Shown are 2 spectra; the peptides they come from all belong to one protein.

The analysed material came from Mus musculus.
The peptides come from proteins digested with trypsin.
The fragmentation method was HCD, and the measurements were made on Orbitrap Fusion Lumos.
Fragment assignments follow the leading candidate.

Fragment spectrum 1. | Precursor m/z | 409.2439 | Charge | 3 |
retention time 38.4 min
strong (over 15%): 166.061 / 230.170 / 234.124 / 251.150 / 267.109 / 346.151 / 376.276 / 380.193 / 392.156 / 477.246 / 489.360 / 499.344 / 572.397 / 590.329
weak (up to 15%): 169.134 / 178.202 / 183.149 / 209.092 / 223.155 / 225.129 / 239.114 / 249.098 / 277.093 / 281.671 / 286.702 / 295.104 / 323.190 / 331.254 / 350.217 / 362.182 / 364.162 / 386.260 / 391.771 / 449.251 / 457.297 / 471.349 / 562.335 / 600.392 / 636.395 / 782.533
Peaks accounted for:
376.276  y1
489.360  y2
636.395  y3
251.150  b2
380.193  b3
477.246  b4
590.329  b5
471.349  y2-H2O
572.397  y3-CH4SO
782.533  y5-CH4SO
362.182  b3-H2O
223.155  a2
449.251  a4
562.335  a5
239.114  internal-HE-CO
249.098  internal-HE-H2O
267.109  internal-HE
346.151  internal-HEP-H2O
364.162  internal-HEP
230.170  tag ion
Match: IHEPIM(ox)LK(tmt)
Confidence: very high, 99%

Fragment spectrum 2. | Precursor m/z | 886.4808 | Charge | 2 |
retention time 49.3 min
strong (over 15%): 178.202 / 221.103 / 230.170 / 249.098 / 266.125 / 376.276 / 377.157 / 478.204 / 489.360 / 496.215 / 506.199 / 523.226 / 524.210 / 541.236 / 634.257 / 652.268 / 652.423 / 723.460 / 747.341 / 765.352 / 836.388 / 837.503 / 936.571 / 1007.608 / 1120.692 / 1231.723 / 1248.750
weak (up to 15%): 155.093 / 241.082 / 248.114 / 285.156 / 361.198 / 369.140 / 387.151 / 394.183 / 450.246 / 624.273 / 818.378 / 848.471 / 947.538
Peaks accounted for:
376.276  y1
489.360  y2
652.423  y3
723.460  y4
837.503  y5
936.571  y6
1007.608  y7
1120.692  y8
1248.750  y9
387.151  b3
524.210  b4
652.268  b5
765.352  b6
836.388  b7
1231.723  y9-NH3
241.082  b2-H2O
369.140  b3-H2O
506.199  b4-H2O
634.257  b5-H2O
747.341  b6-H2O
818.378  b7-H2O
496.215  a4
624.273  a5
266.125  internal-QH
285.156  internal-AVN
394.183  internal-QHQ
450.246  internal-HQLA
523.226  internal-EQHQ
230.170  tag ion
Match: EEQHQLAVNAYLK(tmt)
Confidence: very high, 99%

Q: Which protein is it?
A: Eukaryotic translation initiation factor 3 subunit A (Eif3a, P23116).

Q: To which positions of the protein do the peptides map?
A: IHEPIMLK (46-53), EEQHQLAVNAYLK (547-559).

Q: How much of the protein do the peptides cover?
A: Of the 1344 residues in the protein, the peptides cover 21, or 2%.